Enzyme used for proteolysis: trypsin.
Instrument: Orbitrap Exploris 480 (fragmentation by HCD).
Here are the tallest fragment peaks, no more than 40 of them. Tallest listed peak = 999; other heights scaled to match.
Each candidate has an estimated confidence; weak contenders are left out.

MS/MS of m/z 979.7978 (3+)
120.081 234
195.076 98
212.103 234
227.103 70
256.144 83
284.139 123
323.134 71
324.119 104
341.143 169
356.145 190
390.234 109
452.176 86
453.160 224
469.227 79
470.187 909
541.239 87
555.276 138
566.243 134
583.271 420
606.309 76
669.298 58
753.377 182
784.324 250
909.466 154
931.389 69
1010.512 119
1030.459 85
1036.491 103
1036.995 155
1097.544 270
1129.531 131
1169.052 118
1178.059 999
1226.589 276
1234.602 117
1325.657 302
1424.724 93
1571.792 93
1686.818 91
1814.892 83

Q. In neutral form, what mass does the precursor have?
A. 2936.372 Da, which is the difference m/z − 1.00728 multiplied by 3.

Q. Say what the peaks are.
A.
390.234 y3
606.309 y5
753.377 y6
909.466 y8
1010.512 y9
1097.544 y10
1226.589 y11
1325.657 y12
1424.724 y13
1571.792 y14
1686.818 y15
1814.892 y17
1036.491 y20^2
1129.531 y21^2
1178.059 y22^2
1234.602 y23^2
212.103 b2
341.143 b3
470.187 b4
583.271 b5
1169.052 y22-H2O^2
195.076 b2-NH3
323.134 b3-H2O
324.119 b3-NH3
452.176 b4-H2O
453.160 b4-NH3
566.243 b5-NH3
555.276 a5
227.103 internal PE
256.144 internal PW-CO
284.139 internal PW
356.145 internal PEE
469.227 internal PEEI
541.239 internal PWGEA
120.081 F immonium
1036.995 y20^2 isotope

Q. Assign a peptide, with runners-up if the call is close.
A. NPEEIPWGEAGADFVVESTGVFTDKDK (99%)

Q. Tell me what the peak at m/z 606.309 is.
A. Assignment for m/z 606.309: y5, i.e. the last 5 residues (TDKDK), charge 1+.

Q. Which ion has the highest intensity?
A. m/z 1178.059 is assigned as y22^2, that is, the last 22 residues (PWGEAGADFVVESTGVFTDKDK), charge 2+.

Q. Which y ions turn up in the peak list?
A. y3, y5, y6, y8, y9, y10, y11, y12, y13, y14, y15, y17, y20, y21, y22 and y23.

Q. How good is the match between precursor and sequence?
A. Against the calculated m/z of 979.7978, the error is 0.0 ppm.